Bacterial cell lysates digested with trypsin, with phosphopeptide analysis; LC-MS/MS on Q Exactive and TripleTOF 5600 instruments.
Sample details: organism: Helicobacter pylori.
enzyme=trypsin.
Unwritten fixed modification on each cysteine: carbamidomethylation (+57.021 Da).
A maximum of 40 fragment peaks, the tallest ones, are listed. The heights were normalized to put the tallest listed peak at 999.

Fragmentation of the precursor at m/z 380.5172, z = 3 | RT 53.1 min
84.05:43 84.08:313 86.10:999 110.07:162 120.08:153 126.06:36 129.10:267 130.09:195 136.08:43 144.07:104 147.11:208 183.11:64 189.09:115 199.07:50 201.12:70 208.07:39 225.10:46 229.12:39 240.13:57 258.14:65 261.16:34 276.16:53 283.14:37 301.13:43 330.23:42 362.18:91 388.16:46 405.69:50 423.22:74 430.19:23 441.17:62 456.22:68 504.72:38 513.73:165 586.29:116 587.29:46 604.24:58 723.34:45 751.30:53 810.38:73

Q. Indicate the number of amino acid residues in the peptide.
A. Residue count: 9.

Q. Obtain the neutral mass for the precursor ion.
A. Multiplying (m/z − 1.00728) by 3 gives a neutral mass of 1138.530 Da.

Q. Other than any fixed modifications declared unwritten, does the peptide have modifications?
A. No modifications to list.

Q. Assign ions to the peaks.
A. {"147.11": "y_1", "276.16": "y_2", "423.22": "y_3", "586.29": "y_4", "723.34": "y_5", "362.18": "y_5²⁺", "810.38": "y_6", "405.69": "y_6²⁺", "456.22": "y_7²⁺", "513.73": "y_8²⁺", "229.12": "b_2", "129.10": "y_1-H2O", "130.09": "y_1-NH3", "258.14": "y_2-H2O", "504.72": "y_8-H2O²⁺", "201.12": "a_2", "189.09": "int. TS", "225.10": "int. SH", "301.13": "int. HY", "388.16": "int. SHY", "441.17": "int. DTSH", "84.05": "Imm-E-H2O", "84.08": "Imm-K-NH3", "86.10": "Imm-L/I", "110.07": "Imm-H", "120.08": "Imm-F", "136.08": "Imm-Y"}

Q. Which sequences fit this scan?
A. IDTSHYFEK 99%